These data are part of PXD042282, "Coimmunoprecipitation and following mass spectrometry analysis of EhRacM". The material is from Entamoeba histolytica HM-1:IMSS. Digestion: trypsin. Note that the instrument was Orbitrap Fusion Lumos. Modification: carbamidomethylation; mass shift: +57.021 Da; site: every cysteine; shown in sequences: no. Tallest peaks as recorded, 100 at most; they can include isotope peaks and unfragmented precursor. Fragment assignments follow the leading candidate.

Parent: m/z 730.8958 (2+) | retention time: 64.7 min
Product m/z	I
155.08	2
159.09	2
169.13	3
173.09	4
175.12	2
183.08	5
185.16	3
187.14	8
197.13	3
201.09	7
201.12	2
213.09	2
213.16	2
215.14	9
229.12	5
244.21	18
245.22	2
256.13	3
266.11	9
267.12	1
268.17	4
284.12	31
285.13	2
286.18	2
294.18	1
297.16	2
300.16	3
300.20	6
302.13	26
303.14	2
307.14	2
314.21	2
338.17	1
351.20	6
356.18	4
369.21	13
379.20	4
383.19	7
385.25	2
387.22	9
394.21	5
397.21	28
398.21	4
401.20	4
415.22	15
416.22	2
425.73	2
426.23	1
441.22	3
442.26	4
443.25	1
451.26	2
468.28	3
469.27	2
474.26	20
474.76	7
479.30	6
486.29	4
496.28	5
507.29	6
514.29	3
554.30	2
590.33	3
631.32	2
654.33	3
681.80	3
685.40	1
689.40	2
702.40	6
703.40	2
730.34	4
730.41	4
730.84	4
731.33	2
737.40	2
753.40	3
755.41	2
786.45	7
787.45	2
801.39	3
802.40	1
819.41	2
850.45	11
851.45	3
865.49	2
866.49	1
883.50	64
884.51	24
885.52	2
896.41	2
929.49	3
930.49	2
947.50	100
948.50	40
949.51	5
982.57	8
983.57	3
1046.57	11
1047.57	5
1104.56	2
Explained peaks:
169.13 internal VP-CO
173.09 a2
183.08 b2-H2O
185.16 internal IV-CO
187.14 internal TI-CO
197.13 internal VP
201.09 b2
213.16 internal IV
215.14 internal TI
268.17 internal ATI-H2O
284.12 b3-H2O
285.13 b3-H2O iso1
286.18 internal ATI
294.18 y2
297.16 internal PAQ
302.13 b3
303.14 b3 iso1
314.21 internal TIV
385.25 internal ATIV
387.22 a4
394.21 internal PPAQ
397.21 b4-H2O
398.21 b4-H2O iso1
415.22 b4
416.22 b4 iso1
425.73 y7++
426.23 y7++ iso1
441.22 y3
442.26 y8-CH4SO++
474.26 y8++
474.76 y8++ iso1
486.29 a5
496.28 b5-H2O
507.29 internal PPAQI
514.29 b5
554.30 y4
654.33 internal PPAQIM[Oxidation]
689.40 y6-CH4SO
753.40 y6
786.45 y7-CH4SO
787.45 y7-CH4SO iso1
850.45 y7
851.45 y7 iso1
883.50 y8-CH4SO
884.51 y8-CH4SO iso1
885.52 y8-CH4SO iso2
947.50 y8
948.50 y8 iso1
949.51 y8 iso2
982.57 y9-CH4SO
983.57 y9-CH4SO iso1
1046.57 y9
1047.57 y9 iso1
Ranked matches: {"EATIVPPAQIM[Oxidation]FK": "confident"}
PTMs: oxidation on M11
Calculated mass: 1459.7745 Da
Mass error: +1.8 ppm
Intensity explained: 76%
Protein match: Actin-related protein 2/3 complex subunit 5 (EHI_103440, B1N2Q5)
Location: 100-112
Measured neutral mass: 1459.777 Da